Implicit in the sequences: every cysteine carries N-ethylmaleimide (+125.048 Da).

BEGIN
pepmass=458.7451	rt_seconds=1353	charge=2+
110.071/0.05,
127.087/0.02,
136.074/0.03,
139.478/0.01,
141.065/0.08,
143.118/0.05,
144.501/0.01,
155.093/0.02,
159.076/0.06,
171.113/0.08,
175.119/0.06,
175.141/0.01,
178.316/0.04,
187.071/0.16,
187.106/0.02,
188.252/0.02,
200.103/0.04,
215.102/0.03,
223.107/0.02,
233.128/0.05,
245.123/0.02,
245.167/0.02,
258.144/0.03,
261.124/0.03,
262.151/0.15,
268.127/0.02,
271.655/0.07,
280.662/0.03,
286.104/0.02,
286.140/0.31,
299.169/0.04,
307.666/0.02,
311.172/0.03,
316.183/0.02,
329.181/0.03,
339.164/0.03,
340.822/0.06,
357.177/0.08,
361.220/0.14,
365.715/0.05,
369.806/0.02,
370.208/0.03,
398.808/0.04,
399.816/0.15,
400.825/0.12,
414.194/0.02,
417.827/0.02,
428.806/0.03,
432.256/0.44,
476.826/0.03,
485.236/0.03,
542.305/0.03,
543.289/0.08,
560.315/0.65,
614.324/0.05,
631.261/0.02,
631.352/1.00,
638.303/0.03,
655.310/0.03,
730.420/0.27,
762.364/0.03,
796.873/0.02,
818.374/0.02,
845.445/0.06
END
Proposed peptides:
  ADVAQAVSR | almost certain, 99%
PTMs: none | Calculated monoisotopic mass: 915.4774 Da | Backbone bonds with an ion: 8 of 8 | Measured neutral mass: 915.476 Da
Peaks accounted for: 175.12 [y1] | 262.15 [y2] | 361.22 [y3] | 432.26 [y4] | 560.32 [y5] | 280.66 [y5²⁺] | 631.35 [y6] | 316.18 [y6²⁺] | 730.42 [y7] | 365.72 [y7²⁺] | 845.45 [y8] | 187.07 [b2] | 286.14 [b3] | 357.18 [b4] | 485.24 [b5] | 245.12 [y2-NH3] | 542.31 [y5-H2O] | 543.29 [y5-NH3] | 271.66 [y5-H2O²⁺] | 614.32 [y6-NH3] | 307.67 [y6-NH3²⁺] | 268.13 [b3-H2O] | 339.16 [b4-H2O] | 159.08 [a2] | 258.14 [a3] | 329.18 [a4] | 143.12 [int(VA-CO)] | 171.11 [int(VA)] | 187.11 [int(VS)] | 200.10 [int(AQ)] | 215.10 [int(DV)] | 299.17 [int(VAQ)] | 370.21 [int(VAQA)]

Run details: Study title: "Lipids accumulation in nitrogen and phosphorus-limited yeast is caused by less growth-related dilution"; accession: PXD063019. The study covers Yarrowia lipolytica and Rhodotorula toruloides. Sample details: strain: IFO0880; material: cells; method: label-free data-dependent acquisition, Orbitrap Fusion Lumos. Digested with trypsin. Fragmentation was carried out by HCD.